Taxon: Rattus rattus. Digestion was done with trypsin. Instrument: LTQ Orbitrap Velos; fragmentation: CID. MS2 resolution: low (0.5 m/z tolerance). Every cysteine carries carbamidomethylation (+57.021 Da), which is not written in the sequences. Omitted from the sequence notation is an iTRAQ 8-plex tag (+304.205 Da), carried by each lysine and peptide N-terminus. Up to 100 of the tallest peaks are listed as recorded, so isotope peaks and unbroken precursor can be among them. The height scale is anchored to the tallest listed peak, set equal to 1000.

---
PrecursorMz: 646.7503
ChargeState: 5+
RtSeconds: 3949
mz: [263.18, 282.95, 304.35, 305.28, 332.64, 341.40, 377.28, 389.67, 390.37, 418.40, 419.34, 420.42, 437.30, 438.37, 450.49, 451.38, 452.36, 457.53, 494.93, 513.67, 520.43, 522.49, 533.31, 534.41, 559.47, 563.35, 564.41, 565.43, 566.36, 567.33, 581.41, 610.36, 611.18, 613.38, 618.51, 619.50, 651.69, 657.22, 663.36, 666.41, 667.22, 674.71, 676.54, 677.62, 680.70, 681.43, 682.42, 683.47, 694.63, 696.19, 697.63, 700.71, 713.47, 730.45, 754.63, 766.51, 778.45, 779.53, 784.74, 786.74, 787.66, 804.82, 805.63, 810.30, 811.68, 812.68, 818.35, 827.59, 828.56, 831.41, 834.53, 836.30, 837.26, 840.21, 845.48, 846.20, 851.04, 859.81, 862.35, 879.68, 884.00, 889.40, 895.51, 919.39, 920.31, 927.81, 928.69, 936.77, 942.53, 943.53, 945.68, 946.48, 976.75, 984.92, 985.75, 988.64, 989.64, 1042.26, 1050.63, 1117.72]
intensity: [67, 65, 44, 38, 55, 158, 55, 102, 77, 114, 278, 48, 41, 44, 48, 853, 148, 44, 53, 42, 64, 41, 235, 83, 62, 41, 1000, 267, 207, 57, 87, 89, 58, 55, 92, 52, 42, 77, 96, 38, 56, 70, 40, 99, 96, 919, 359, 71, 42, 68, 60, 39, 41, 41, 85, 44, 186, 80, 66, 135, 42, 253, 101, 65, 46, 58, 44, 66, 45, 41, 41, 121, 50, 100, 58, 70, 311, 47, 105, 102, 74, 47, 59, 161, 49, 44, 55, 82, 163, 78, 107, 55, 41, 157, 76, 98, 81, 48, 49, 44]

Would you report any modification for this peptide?
Nope.

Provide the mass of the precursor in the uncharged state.
Multiplying (m/z − 1.00728) by 5 gives a neutral mass of 3228.715 Da.

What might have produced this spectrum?
NFDPPIEEFNDPYQQLVTTLIK 99%

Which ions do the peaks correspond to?
* 451.38 = y(1)
* 564.41 = y(2)
* 677.62 = y(3)
* 879.68 = y(5)
* 610.36 = y(8)²⁺
* 804.82 = y(11)²⁺
* 862.35 = y(12)²⁺
* 919.39 = y(13)²⁺
* 419.34 = b(1)
* 681.43 = b(3)
* 341.40 = b(3)²⁺
* 778.45 = b(4)
* 988.64 = b(6)
* 663.36 = b(3)-H2O
* 420.42 = b(1) 13C
* 452.36 = y(1) 13C
* 565.43 = y(2) 13C
* 682.42 = b(3) 13C
* 779.53 = b(4) 13C

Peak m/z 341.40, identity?
The ion observed at m/z 341.40 is b(3)²⁺. It represents the first 3 residues (NFD), charge 2+.